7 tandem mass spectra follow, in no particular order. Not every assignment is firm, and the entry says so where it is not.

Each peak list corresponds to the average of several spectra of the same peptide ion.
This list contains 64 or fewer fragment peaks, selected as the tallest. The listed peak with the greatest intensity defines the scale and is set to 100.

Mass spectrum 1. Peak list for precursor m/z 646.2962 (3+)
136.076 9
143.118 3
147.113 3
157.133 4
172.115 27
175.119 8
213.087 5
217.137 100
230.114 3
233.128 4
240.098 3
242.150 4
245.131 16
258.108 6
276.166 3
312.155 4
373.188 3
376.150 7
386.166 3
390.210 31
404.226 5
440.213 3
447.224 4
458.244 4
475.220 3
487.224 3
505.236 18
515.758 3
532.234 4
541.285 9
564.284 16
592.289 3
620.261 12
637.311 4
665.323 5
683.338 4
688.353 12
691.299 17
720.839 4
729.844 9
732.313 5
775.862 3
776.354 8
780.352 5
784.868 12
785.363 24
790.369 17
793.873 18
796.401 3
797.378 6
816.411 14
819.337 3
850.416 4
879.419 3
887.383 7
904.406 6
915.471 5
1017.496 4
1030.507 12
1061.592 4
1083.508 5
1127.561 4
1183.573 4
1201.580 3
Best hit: [Acetyl]-M[Oxidation]IQEQTMLNVADN[Deamidated]SGAR (50%); [Acetyl]-MIQEQTM[Oxidation]LNVADN[Deamidated]SGAR (50%)
Protein: Large ribosomal subunit protein uL14 (rplN, P0ADY3) | Residues: 1-17 | Species: Escherichia coli
Matched peaks, assuming the first: y4 at 390.210, y5 at 505.236, y8 at 790.369, y7 at 691.299, y6 at 620.261, y1 at 175.119, y9-NH3 at 887.383, y9 at 904.406, b9-CH4SO at 1083.508, y10 at 1017.496, internal MLNV at 458.244, y5-H2O at 487.224, internal QEQ at 386.166

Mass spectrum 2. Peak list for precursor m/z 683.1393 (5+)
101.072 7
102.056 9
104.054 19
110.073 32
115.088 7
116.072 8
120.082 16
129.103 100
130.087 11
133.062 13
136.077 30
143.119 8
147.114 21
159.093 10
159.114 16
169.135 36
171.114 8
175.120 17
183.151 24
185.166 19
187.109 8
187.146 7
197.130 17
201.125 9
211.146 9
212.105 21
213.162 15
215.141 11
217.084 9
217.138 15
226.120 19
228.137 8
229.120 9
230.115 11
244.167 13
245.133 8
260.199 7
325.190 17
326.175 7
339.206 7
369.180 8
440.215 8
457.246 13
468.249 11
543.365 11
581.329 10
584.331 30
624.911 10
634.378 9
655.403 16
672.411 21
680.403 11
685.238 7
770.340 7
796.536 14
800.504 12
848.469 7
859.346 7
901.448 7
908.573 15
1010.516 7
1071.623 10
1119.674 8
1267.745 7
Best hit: MAM[Oxidation]HGVDTPIDYLNSHGTSTPVGDVKELAAIR (65%); M[Oxidation]AMHGVDTPIDYLNSHGTSTPVGDVKELAAIR (20%)
Protein: 3-oxoacyl-[acyl-carrier-protein] synthase 1 (fabB, P0A953) | Residues: 283-314 | Species: Escherichia coli
Matched peaks, assuming the first: immonium H at 110.073, immonium Y at 136.077, y6 at 672.411, immonium M at 104.054, y1 at 175.120, y7 at 800.504, internal PVGDV at 468.249, y5 at 543.365, y10 at 1071.623, y12 2+ at 634.378, immonium E at 102.056, internal PVGD at 369.180, internal PID at 326.175, b8 at 859.346, y12 at 1267.745

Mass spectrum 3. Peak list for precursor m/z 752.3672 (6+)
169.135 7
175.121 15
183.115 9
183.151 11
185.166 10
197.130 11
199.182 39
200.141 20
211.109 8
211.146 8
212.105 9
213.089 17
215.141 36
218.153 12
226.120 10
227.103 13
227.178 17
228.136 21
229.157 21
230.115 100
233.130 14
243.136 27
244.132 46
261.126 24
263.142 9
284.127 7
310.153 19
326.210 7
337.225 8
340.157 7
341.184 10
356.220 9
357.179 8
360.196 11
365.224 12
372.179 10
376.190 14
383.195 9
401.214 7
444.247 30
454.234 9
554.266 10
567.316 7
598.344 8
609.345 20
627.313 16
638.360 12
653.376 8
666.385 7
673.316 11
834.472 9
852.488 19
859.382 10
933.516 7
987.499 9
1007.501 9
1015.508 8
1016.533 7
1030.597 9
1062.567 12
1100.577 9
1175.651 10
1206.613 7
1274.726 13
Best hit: LNEAEQVLDMFGDHFGLN[Deamidated]IVHVPAEDRFLSALAGENDPEAK (60%)
Matched peaks: y4 at 444.247, b2 at 228.136, a2 at 200.141, y2 at 218.153, y6 at 673.316, y8 at 859.382, b3 at 357.179, y19 2+ at 1015.508, b2-NH3 at 211.109, y28 3+ at 1016.533, b3-NH3 at 340.157

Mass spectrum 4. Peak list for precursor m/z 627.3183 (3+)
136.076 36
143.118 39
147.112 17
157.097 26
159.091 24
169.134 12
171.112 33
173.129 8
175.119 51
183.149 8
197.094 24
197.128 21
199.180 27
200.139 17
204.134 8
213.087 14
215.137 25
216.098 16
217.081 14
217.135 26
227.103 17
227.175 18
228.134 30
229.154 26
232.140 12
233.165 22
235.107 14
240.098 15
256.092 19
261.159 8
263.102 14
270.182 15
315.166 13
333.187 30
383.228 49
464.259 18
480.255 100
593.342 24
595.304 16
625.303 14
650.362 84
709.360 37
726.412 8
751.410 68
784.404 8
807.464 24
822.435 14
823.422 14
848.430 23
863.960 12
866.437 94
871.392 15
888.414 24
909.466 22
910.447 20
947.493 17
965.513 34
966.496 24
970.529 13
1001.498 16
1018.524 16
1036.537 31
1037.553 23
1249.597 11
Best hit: MLNQELELSLNMAFAR (90%)
Cleavages seen: 6 of 15 | Protein: ATP-dependent Clp protease ATP-binding subunit ClpA (clpA, P0ABH9) | Residues: 1-16 | Species: Escherichia coli
Matched peaks: y15-NH3 2+ at 866.437, y1 at 175.119, y6 at 709.360, a2 at 217.135, y8 at 909.466, y4 at 464.259, y5 at 595.304, y7 at 822.435

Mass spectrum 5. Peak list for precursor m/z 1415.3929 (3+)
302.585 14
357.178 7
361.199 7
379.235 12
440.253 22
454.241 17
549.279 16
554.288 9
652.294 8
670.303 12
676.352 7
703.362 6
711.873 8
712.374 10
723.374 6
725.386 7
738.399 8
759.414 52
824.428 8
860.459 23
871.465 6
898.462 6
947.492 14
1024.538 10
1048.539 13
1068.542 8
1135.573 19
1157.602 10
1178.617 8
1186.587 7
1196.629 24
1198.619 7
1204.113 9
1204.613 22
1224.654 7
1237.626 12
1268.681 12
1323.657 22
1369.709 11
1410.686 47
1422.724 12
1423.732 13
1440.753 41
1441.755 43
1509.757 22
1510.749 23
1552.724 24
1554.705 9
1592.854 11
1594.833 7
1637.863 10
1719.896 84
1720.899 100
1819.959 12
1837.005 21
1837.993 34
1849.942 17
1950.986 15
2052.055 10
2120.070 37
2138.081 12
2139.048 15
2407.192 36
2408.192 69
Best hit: MLPNN[Deamidated]KPTATTVTAPVTVPTASTTEPIVSSTSTSTPISTWR (50%); MLPN[Deamidated]NKPTATTVTAPVTVPTASTTEPIVSSTSTSTPISTWR (40%)
Matched peaks, assuming the first: b17-H2O at 1720.899, y16 at 1719.896, y23 13C at 2408.192, y6 at 759.414, y13 at 1410.686, b14 at 1441.755, y20-H2O at 2120.070, y23 at 2407.192, b18 at 1837.993, y7 at 860.459, y14 13C at 1510.749, y23 2+ 13C at 1204.613, y14 at 1509.757, y12 at 1323.657, y10 at 1135.573, y4 at 549.279, y8 at 947.492, y9 at 1048.539, b14-H2O at 1423.732, y20 at 2138.081, b18-H2O at 1819.959, b14-H2O 2+ at 712.374, b16 at 1637.863, y23 2+ at 1204.113, b24 2+ at 1198.619, internal PTAS at 357.178, y2 at 361.199

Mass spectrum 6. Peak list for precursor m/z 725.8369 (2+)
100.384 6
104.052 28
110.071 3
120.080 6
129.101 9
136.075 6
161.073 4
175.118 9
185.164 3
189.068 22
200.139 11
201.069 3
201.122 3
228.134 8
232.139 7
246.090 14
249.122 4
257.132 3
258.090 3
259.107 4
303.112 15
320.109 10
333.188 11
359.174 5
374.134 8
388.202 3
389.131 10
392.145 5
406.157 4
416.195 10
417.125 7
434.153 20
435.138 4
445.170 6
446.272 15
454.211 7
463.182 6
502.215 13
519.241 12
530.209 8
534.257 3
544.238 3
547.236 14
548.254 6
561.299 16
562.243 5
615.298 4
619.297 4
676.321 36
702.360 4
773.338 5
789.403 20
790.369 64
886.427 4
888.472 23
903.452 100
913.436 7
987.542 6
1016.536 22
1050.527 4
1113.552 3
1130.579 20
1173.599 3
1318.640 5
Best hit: MGMN[Deamidated]IINDDITGR (99%)
Cleavages seen: 11 of 12 | Protein: Protein/nucleic acid deglycase 1 (hchA, P31658) | Residues: 238-250 | Species: Escherichia coli
Matched peaks: y8 at 903.452, y7 at 790.369, y6 at 676.321, immonium M at 104.052, b2 at 189.068, y9 at 1016.536, y5 at 561.299, y4 at 446.272, internal IN-CO at 200.139, y3 at 333.188, b3 at 320.109, y1 at 175.118, b5-H2O at 530.209, internal IN at 228.134, b4-H2O at 417.125, y2 at 232.139, y7-NH3 at 773.338, a2 at 161.073, b4 at 435.138, y8-NH3 at 886.427, y10-H2O at 1113.552

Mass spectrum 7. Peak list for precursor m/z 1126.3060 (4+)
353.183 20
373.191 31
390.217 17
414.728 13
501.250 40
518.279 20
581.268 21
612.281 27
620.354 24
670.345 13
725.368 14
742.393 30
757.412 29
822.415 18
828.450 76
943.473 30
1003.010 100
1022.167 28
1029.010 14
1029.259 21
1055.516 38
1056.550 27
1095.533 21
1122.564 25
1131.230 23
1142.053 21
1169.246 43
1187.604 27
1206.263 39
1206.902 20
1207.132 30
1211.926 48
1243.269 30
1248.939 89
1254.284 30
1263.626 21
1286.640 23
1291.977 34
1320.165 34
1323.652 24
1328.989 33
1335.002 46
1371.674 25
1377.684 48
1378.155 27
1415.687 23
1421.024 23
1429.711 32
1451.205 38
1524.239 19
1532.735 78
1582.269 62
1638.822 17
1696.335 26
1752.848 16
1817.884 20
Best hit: LQMQQLQQNNIVYFDLDKYDIRSDFAQMLDAHANFLR (99%)
Cleavages seen: 21 of 36 | Protein: Peptidoglycan-associated lipoprotein (pal, P0A912) | Residues: 60-96 | Species: Escherichia coli
Matched peaks: y17 2+ at 1003.010, y25 2+ at 1532.735, y7 at 828.450, y26 2+ at 1582.269, y23 2+ at 1377.684, b4 at 501.250, y24 2+ at 1451.205, y22 2+ at 1320.165, y32 3+ at 1291.977, b3 at 373.191, y8 at 943.473, b6 at 742.393, y31 3+ at 1254.284, y6 at 757.412, y25 3+ at 1022.167, y9 at 1056.550, b5-NH3 at 612.281, y10 at 1187.604, y5 at 620.354, y35 3+ at 1421.024, y19 2+ at 1142.053, b9-NH3 at 1095.533, y21 2+ at 1263.626, y25-NH3 2+ at 1524.239, y27 2+ at 1638.822, y29 2+ at 1752.848, b6-NH3 at 725.368, y7 2+ at 414.728

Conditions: Sample origin: Escherichia coli. Spectra were acquired by HCD fragmentation.